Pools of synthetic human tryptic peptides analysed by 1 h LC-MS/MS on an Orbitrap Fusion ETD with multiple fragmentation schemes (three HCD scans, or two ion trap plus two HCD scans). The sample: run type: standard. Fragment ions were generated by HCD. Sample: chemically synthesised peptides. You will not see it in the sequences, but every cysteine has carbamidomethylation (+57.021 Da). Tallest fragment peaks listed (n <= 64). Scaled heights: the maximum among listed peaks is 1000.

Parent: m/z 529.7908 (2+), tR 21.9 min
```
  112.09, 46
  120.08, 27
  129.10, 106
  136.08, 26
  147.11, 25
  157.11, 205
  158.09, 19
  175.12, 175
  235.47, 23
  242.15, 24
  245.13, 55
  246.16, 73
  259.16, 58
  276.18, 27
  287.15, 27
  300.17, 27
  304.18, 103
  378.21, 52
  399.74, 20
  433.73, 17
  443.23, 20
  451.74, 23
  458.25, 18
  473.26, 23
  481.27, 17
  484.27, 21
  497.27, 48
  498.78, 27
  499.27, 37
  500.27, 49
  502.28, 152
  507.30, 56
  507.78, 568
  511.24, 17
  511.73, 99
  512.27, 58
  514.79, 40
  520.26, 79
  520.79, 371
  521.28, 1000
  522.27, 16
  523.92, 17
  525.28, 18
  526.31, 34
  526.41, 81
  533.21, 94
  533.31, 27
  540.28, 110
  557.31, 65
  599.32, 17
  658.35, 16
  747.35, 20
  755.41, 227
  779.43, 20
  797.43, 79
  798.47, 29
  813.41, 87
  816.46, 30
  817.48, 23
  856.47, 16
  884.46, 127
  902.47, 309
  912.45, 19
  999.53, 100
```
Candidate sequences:
#1 RFPTPPTSR (high, 99%)
Modifications: none; Calculated mass: 1057.5669 Da
Peak labels:
```
  112.09, 46 "imm. R-17"
  120.08, 27 "imm. F"
  129.10, 106 "?"
  136.08, 26 "?"
  147.11, 25 "?"
  157.11, 205 "y1-18"
  158.09, 19 "y1-17"
  175.12, 175 "y1"
  235.47, 23 "?"
  242.15, 24 "?"
  245.13, 55 "y2-17"
  246.16, 73 "?"
  259.16, 58 "?"
  276.18, 27 "a2"
  287.15, 27 "b2-17"
  300.17, 27 "b5^2"
  304.18, 103 "b2"
  378.21, 52 "y7^2"
  399.74, 20 "?"
  433.73, 17 "b8-18^2"
  443.23, 20 "y4-17"
  451.74, 23 "y8^2"
  458.25, 18 "?"
  473.26, 23 "?"
  481.27, 17 "?"
  484.27, 21 "b4-18"
  497.27, 48 "?"
  498.78, 27 "?"
  499.27, 37 "?"
  500.27, 49 "?"
  502.28, 152 "b4"
  507.30, 56 "?"
  507.78, 568 "?"
  511.24, 17 "?"
  511.73, 99 "?"
  512.27, 58 "?"
  514.79, 40 "?"
  520.26, 79 "?"
  520.79, 371 "parent-18^2"
  521.28, 1000 "parent-17^2"
  522.27, 16 "?"
  523.92, 17 "?"
  525.28, 18 "?"
  526.31, 34 "?"
  526.41, 81 "?"
  533.21, 94 "?"
  533.31, 27 "?"
  540.28, 110 "y5-17"
  557.31, 65 "y5"
  599.32, 17 "?"
  658.35, 16 "y6"
  747.35, 20 "?"
  755.41, 227 "y7"
  779.43, 20 "b7-18"
  797.43, 79 "b7"
  798.47, 29 "?"
  813.41, 87 "?"
  816.46, 30 "?"
  817.48, 23 "?"
  856.47, 16 "a8"
  884.46, 127 "b8"
  902.47, 309 "y8"
  912.45, 19 "?"
  999.53, 100 "?"
```